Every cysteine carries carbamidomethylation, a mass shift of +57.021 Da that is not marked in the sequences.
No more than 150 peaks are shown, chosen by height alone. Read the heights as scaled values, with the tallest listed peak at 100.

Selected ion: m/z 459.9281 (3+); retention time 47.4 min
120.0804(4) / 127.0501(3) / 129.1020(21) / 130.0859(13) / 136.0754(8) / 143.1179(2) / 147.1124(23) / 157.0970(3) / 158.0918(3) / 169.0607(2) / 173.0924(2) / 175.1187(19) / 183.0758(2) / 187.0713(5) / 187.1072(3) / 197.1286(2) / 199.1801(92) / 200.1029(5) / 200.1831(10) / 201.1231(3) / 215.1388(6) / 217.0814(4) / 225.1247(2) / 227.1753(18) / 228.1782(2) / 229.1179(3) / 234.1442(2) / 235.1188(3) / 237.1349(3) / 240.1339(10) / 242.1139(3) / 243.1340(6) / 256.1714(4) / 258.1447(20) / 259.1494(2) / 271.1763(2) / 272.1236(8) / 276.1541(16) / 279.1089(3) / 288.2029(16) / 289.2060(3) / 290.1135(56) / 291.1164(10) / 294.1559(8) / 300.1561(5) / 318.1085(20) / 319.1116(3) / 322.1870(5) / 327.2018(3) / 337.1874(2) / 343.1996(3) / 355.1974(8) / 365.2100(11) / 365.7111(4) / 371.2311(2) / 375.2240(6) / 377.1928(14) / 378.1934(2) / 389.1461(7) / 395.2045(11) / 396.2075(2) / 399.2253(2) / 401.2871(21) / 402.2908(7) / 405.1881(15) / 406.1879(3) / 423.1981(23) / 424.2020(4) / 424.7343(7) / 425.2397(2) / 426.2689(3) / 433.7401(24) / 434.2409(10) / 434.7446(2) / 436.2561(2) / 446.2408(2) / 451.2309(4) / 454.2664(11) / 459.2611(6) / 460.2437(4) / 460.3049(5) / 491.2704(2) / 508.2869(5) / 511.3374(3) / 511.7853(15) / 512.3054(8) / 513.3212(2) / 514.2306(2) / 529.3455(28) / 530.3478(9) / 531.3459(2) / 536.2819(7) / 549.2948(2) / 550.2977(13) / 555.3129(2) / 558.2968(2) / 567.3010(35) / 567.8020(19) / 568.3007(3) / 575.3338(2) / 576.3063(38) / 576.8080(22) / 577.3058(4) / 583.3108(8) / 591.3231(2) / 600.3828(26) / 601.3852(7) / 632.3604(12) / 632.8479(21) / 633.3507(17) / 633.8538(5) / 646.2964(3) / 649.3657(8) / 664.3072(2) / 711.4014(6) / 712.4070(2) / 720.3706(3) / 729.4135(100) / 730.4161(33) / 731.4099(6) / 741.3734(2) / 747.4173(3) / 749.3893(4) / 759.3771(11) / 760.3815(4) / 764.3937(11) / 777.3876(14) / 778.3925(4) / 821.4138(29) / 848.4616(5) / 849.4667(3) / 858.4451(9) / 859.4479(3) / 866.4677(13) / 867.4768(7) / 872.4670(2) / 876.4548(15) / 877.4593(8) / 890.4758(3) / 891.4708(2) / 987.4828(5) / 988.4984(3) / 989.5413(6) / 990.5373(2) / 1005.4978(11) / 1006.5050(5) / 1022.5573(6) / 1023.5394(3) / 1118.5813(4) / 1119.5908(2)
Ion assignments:
* 147.1124 = y(1)
* 276.1541 = y(2)
* 375.2240 = y(3)
* 575.3338 = y(5)
* 632.3604 = y(6)
* 729.4135 = y(7)
* 365.2100 = y(7)²⁺
* 866.4677 = y(8)
* 433.7401 = y(8)²⁺
* 1022.5573 = y(10)
* 511.7853 = y(10)²⁺
* 576.3063 = y(11)²⁺
* 632.8479 = y(12)²⁺
* 227.1753 = b(2)
* 512.3054 = b(5)
* 649.3657 = b(6)
* 890.4758 = b(9)
* 129.1020 = y(1)-H2O
* 130.0859 = y(1)-NH3
* 258.1447 = y(2)-H2O
* 711.4014 = y(7)-H2O
* 848.4616 = y(8)-H2O
* 424.7343 = y(8)-H2O²⁺
* 567.3010 = y(11)-H2O²⁺
* 872.4670 = b(9)-H2O
* 199.1801 = a(2)
* 169.0607 = int EG-H2O
* 187.0713 = int EG
* 201.1231 = int SL
* 215.1388 = int IE-CO
* 225.1247 = int IE-H2O
* 229.1179 = int VE
* 235.1188 = int HP
* 237.1349 = int VH
* 242.1139 = int PGS
* 243.1340 = int IE
* 294.1559 = int GVH
* 300.1561 = int IEG
* 355.1974 = int PGSL
* 399.2253 = int IEGV
* 423.1981 = int EGVH
* 454.2664 = int PGSLV
* 583.3108 = int PGSLVE
* 200.1831 = a(2)+i
* 228.1782 = b(2)+i
* 259.1494 = y(2)-H2O+i
* 365.7111 = y(7)²⁺+i
* 424.2020 = int EGVH+i
* 425.2397 = y(8)-H2O²⁺+i
* 434.2409 = y(8)²⁺+i
* 434.7446 = y(8)²⁺+2i
* 567.8020 = y(11)-H2O²⁺+i
* 568.3007 = y(11)-H2O²⁺+2i
* 576.8080 = y(11)²⁺+i
* 577.3058 = y(11)²⁺+2i
* 633.3507 = y(12)²⁺+i
* 633.8538 = y(12)²⁺+2i
* 712.4070 = y(7)-H2O+i
* 730.4161 = y(7)+i
* 849.4667 = y(8)-H2O+i
* 867.4768 = y(8)+i
Best hit: LIEGVHPGSLVEK 0.99
Elemental formula: C62H104N16O19
Theoretical neutral mass: 1376.7664 Da
Explained intensity: 56%
Bond coverage: 11 of 12
Protein: Stromal interaction molecule 1 (STIM1, Q13586)
Position in protein: 559-571
Protein's organism: Homo sapiens
Residues the ladder does not order: G4-V5
Probable co-eluting peptide: VGDVVEFR [z=2] - b(2) 157.0970, y(1) 175.1187, b(3) 272.1236, y(2) 322.1870, y(3) 451.2309, y(4) 550.2977, y(6) 764.3937, y(7) 821.4138

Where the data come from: The sample was prepared from Homo sapiens. Proteolysis was carried out with trypsin. Measurements were performed with Orbitrap Fusion Lumos as the instrument.